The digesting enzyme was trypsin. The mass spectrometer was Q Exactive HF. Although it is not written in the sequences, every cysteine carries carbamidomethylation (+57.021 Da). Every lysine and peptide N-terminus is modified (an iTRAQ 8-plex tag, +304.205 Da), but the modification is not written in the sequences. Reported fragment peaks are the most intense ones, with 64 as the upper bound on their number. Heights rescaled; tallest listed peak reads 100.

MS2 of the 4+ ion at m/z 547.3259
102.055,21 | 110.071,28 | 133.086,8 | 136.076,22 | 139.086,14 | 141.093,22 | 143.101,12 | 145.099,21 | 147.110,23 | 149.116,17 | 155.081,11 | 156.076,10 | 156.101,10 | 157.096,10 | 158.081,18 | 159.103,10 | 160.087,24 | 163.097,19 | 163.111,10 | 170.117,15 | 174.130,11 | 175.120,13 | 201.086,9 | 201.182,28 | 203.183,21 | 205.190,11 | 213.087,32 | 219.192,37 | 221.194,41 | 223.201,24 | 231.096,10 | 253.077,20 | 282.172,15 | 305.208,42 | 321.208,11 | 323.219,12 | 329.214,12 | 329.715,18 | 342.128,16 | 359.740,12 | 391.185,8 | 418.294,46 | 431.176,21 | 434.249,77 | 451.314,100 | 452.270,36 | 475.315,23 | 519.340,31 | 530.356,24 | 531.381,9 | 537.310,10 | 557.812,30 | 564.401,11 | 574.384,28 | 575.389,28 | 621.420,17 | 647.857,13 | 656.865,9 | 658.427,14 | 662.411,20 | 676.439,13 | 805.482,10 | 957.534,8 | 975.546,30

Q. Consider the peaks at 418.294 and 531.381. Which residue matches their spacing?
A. For a gap of 113.087, the match is leucine or isoleucine (L/I), with residue mass 113.084.

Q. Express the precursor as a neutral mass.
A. It comes to 2185.274 Da, via (m/z − 1.00728) × 4.

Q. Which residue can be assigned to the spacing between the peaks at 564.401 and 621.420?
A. Gap 57.019: glycine (G), residue mass 57.021.

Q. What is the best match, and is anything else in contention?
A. {"ILSPFHDPTVGPGLK": 0.99}

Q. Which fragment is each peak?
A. immonium H at 110.07, y4²⁺ at 359.74, b1 at 418.29, y1 at 451.31, b2 at 531.38, b7²⁺ at 557.81, y2 at 564.40, y3 at 621.42, b9-H2O²⁺ at 647.86, b9²⁺ at 656.87

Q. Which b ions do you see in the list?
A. b1, b2, b7 and b9.

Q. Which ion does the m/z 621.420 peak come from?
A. The ion y3 gives the peak at m/z 621.420; it corresponds to the last 3 residues (GLK), charge 1+.

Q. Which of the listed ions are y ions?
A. y1, y2, y3 and y4.

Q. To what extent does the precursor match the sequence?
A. Calculation gives m/z 547.3253, hence an error of +1.1 ppm.